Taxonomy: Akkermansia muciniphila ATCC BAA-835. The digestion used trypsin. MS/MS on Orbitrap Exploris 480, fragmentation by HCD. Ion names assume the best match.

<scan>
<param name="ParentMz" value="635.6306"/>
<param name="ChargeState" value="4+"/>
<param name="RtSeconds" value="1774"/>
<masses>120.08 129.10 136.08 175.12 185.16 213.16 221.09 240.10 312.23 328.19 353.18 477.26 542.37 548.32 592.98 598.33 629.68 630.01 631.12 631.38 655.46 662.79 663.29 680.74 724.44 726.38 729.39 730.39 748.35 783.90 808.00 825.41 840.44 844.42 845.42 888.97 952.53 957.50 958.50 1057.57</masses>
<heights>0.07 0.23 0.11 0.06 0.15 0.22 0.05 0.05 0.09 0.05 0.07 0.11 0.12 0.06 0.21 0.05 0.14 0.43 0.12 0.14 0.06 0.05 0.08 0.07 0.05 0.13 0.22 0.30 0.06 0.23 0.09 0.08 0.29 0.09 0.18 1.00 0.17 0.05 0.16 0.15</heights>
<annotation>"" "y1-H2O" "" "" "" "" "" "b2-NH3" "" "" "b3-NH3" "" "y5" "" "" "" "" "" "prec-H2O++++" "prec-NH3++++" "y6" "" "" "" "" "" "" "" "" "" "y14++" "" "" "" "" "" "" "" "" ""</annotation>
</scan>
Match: QQLIQEGKPEHLLEKILPGKLK
Estimated confidence: low, 60%
Other contenders: another sequence or form, low, 40%
Neutral mass: 2538.493 Da